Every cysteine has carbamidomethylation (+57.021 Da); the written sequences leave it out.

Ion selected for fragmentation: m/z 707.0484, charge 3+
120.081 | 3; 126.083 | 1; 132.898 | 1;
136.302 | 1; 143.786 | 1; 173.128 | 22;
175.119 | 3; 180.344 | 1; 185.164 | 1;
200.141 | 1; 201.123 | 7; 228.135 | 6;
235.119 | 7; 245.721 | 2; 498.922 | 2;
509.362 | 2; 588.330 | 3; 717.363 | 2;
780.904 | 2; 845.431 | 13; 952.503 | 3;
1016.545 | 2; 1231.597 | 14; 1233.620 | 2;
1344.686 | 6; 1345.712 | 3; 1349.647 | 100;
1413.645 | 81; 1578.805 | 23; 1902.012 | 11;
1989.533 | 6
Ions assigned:
173.128	a2
175.119	y1
201.123	b2
588.330	y4
717.363	y5
780.904	y13-H2O++
845.431	y6
1231.597	y10
1344.686	y11
1578.805	y13
1902.012	y16-NH3
Proposed sequence: TVQVIPHITDAVQEWVQR
How sure: 90%
Mods: none; Calculated monoisotopic mass: 2118.1222 Da; Intensity explained: 32%; Bond coverage: 8 of 17; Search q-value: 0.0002; From protein: CTP synthase (LOC113507725, A0A7E5X1B5); Position in protein: 113-130; Protein's organism: Trichoplusia ni; Order not shown by the fragments: T1-V2, Q3-I5, P6-H7, T9-V12, W15-Q17

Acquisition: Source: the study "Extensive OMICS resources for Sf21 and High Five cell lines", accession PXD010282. The study's record names Spodoptera frugiperda and Trichoplusia ni. Recorded for this sample: strain: High Five; material: cells; extract: tryptic peptides, high pH reversed-phase prefractionated; method: MaxQuant Andromeda peak list, HCD FTMS. Digestion was done with trypsin. The software merged each recognised isotope cluster into one peak at charge 1.